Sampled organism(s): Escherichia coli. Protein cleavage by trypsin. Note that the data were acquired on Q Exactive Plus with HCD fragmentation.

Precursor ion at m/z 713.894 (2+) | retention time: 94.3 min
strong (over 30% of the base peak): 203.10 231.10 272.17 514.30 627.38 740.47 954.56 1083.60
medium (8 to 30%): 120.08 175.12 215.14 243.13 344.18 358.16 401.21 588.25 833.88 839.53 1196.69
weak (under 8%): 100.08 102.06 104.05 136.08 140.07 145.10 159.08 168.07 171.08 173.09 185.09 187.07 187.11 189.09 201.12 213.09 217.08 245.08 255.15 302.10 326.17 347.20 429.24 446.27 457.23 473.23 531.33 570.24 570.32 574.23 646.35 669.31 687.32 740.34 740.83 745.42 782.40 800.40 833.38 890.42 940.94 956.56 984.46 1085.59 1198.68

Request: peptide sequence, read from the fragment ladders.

The neutral mass of the precursor (m/z 713.894, 2+) is 1425.773 Da.

y-ion ladder, read starting at the C-terminus, from H2O plus a proton (19.018):
y1 175.12: +156.10 = R
y2 272.17: +97.05 = P
y3 401.21: +129.04 = E
y4 514.30: +113.09 = L/I
y5 627.38: +113.08 = L/I
y6 740.47: +113.09 = L/I
y7 839.53: +99.06 = V
y8 954.56: +115.03 = D
y9 1083.60: +129.04 = E
y10 1196.69: +113.09 = L/I
Remainder from the last y ion to MH+: 230.09 = tentatively E + T, or M + V, order unknown

Start at 1.007 (a proton) and follow the b series from the N-terminus:
b2 231.10: +230.09 = tentatively E + T, or M + V, order unknown
b3 344.18: +113.08 = L/I
b4 473.23: +129.05 = E
b5 588.25: +115.02 = D
b6 687.32: +99.07 = V
b7 800.40: +113.08 = L/I

Putting the steps together: [230.09]LEDVLLLEPR. This is not a full sequence. Read L as L or I.

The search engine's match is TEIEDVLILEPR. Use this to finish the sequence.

- TE: calculated 230.090, observed 230.09
Total: 1425.772 Da calculated, 1425.773 Da from the precursor.

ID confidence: 0.99
Assigned peaks:
175.12  y1
272.17  y2
401.21  y3
514.30  y4
627.38  y5
740.47  y6
839.53  y7
954.56  y8
1083.60  y9
1196.69  y10
231.10  b2
344.18  b3
473.23  b4
588.25  b5
687.32  b6
800.40  b7
255.15  y2-NH3
213.09  b2-H2O
326.17  b3-H2O
570.24  b5-H2O
669.31  b6-H2O
782.40  b7-H2O
203.10  a2
215.14  int(EI-CO)
217.08  int(ED-CO)
243.13  int(EI)
245.08  int(ED)
358.16  int(IED)
457.23  int(IEDV)
102.06  imm. E